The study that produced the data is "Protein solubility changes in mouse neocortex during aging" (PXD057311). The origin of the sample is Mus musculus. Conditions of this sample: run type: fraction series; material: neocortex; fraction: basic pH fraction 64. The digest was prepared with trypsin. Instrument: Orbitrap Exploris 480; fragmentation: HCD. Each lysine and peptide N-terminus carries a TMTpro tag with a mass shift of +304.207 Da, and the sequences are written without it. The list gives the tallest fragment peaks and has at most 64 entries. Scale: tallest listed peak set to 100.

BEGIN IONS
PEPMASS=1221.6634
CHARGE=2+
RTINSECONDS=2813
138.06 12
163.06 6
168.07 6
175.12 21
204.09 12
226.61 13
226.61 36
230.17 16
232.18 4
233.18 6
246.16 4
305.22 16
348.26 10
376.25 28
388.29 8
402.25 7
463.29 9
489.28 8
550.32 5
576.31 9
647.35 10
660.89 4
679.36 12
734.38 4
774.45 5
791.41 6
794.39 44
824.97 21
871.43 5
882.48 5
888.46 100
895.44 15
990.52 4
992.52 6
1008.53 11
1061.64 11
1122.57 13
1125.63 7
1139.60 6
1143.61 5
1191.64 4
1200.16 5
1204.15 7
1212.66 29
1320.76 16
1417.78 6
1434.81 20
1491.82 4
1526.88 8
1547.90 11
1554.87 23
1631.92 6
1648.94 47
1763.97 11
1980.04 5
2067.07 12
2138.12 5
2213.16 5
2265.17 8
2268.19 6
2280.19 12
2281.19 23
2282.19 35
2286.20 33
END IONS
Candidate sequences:
1. ASSEDTLNKPGSASSGVAR, very strong
PTMs: only the fixed ones | Error: +4.7 ppm | Explained intensity: 65% | Cleavages seen: 17 of 18 | Protein: Cytospin-B (Specc1, Q5SXY1) | Position in protein: 53-71 | Order taken from the database: G16-V17
Fragment ions: 175.12 is y1, 246.16 is y2, 305.22 is cleaved tag, 348.26 is a1, 376.25 is b1, 402.25 is y4, 463.29 is b2, 489.28 is y5, 550.32 is b3, 576.31 is y6, 647.35 is y7, 660.89 is y11^2, 679.36 is b4, 734.38 is y8, 774.45 is y13^2, 791.41 is y9, 794.39 is b5, 824.97 is y14^2, 871.43 is y10-17, 882.48 is y15^2, 888.46 is y10, 895.44 is b6, 990.52 is y17^2, 1008.53 is b7, 1122.57 is b8, 1212.66 is precursor-18^2, 1320.76 is y11, 1417.78 is y12-17, 1434.81 is y12, 1526.88 is a9, 1547.90 is y13, 1554.87 is b9, 1631.92 is y14-17, 1648.94 is y14, 1763.97 is y15, 1980.04 is y17, 2067.07 is y18